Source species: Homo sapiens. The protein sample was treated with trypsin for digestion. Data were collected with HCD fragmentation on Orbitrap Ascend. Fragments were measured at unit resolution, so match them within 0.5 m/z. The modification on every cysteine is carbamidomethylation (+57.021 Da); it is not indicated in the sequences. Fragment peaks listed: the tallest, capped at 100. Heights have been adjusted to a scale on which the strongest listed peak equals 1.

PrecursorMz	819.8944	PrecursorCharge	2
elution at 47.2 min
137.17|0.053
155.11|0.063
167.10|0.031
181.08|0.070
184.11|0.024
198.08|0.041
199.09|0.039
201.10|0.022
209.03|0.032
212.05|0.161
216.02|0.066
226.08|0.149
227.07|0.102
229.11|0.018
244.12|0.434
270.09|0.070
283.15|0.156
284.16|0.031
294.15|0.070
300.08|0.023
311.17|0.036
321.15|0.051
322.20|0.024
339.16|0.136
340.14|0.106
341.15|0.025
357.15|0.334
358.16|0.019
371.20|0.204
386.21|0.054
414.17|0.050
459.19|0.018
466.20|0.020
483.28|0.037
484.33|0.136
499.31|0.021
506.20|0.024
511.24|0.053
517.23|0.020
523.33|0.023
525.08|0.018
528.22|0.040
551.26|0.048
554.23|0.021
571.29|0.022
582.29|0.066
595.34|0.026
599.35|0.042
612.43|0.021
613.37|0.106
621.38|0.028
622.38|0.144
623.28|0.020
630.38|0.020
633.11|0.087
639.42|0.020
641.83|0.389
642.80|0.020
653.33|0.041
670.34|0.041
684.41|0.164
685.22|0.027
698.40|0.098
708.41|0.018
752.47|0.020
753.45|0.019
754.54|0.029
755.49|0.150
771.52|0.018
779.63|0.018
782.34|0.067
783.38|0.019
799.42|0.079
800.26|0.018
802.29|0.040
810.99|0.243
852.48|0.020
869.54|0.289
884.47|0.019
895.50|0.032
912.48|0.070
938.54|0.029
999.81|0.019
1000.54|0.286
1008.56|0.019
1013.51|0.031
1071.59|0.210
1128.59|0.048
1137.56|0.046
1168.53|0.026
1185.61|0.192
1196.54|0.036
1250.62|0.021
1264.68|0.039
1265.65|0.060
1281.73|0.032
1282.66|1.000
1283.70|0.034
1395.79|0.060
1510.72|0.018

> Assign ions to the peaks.
137.17 y1-18, 155.11 y1, 226.08 b2-18, 244.12 b2, 270.09 y2, 339.16 b3-18, 357.15 b3, 358.16 b3+i, 371.20 y3, 484.33 y4, 551.26 b5-17, 595.34 y5-18, 613.37 y5, 621.38 b6-18, 622.38 b6-17, 623.28 b6-17+i, 633.11 y12-18(2+), 641.83 y12(2+), 684.41 y6, 685.22 y6+i, 698.40 y13(2+), 752.47 b7-18, 755.49 y7, 810.99 prec-18(2+), 869.54 y8, 884.47 b8, 938.54 b9-17, 1000.54 y9, 1071.59 y10, 1137.56 b11-18, 1168.53 y11-17, 1185.61 y11, 1250.62 b12-18, 1264.68 y12-18, 1265.65 y12-17, 1282.66 y12, 1283.70 y12+i, 1395.79 y13

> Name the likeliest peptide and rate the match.
QDLPNAMNAAEITDK(+8)
Probability correct: 0.99
Alternatives: n/a

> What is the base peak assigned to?
Ion: y12. m/z: 1282.66. Corresponds to the last 12 residues (PNAMNAAEITDK), charge 1+.

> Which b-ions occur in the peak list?
b2, b3 and b8.

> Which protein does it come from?
ADP-ribosylation factor 1 (ARF1, P84077), residues 128 to 142; the same sequence is also encoded elsewhere (other genes: 1).